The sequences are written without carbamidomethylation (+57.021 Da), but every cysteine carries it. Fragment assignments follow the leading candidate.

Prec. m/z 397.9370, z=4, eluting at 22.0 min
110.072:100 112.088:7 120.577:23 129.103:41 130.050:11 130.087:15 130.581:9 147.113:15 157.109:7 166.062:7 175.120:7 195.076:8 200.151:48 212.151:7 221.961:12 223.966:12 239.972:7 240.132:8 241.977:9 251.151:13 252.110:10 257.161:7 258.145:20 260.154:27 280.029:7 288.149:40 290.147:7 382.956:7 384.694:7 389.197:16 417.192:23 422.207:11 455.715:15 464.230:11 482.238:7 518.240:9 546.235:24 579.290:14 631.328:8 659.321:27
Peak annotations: 147.11 y1, 422.21 y3, 288.15 b2, 417.19 b3, 546.24 b4, 659.32 b5, 455.72 b7(2+), 129.10 y1-H2O, 130.09 y1-NH3, 257.16 y2-H2O, 258.15 y2-NH3, 260.15 a2, 389.20 a3, 518.24 a4, 631.33 a5, 251.15 LH internal, 252.11 HN internal, 110.07 Imm-H, 112.09 Imm-R-NH3
Match: RMEELHNQEM[+15.9949]QK, very strong, 99%
Calculated monoisotopic mass: 1587.7134 Da
Mass error: +3.5 ppm
Explained intensity: 65%
Backbone bonds with an ion: 7 of 11
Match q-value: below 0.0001
Protein match: Splicing factor, proline- and glutamine-rich (SFPQ, P23246)
Order not shown by the fragments: R1-M2, H6-N7, Q8-E9, M10-Q11

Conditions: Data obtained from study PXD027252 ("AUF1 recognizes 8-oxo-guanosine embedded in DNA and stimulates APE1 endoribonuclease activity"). The sample was taken from Homo sapiens. Protein digestion was performed with trypsin. Peptides were fragmented with HCD and the spectra were recorded on Q Exactive.